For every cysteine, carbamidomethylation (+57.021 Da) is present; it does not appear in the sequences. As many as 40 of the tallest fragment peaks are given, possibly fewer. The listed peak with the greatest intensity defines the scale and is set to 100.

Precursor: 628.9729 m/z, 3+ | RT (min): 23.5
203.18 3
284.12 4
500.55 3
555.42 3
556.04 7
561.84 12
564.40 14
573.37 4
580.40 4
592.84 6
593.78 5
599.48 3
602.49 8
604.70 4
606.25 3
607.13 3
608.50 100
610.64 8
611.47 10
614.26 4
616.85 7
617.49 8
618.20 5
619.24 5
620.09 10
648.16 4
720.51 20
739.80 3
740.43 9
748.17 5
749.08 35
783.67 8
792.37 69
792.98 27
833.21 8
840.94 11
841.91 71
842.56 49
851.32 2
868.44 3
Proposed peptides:
#1 TTVSGPSHSYQGSQDLSK(+6.02)	good, 90%
Modifications: a heavy SILAC label on K18
Formula: C72[13C]6H123N23O31
Error: +0.6 ppm
Share of listed intensity explained: 44%
Backbone bonds with an ion: 6 of 17
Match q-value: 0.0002
From protein: Dehydrogenase/reductase SDR family member 13 (Dhrs13, Q5SS80)
Position in protein: 345-362
Taxon: Mus musculus
Annotation:
- 203.18: b2
- 284.12: b3-18
- 561.84: y16(3+)
- 564.40: b11-18(2+)
- 573.37: b11(2+)
- 720.51: y13(2+)
- 740.43: y7
- 749.08: y14(2+)
- 792.37: y15(2+)
- 833.21: y16-18(2+) or y16-17(2+)
- 841.91: y16(2+)
- 868.44: y8

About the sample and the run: Sample species: Mus musculus. Experimental condition: strain: TtT/GF; material: cultured cells; silac mix: vehicle (light) and TGFβ (heavy); fraction: fraction 14. Digestion of the proteins employed trypsin. Instrument | LTQ Orbitrap. Fragment masses are of low resolution, good to about 0.5 m/z.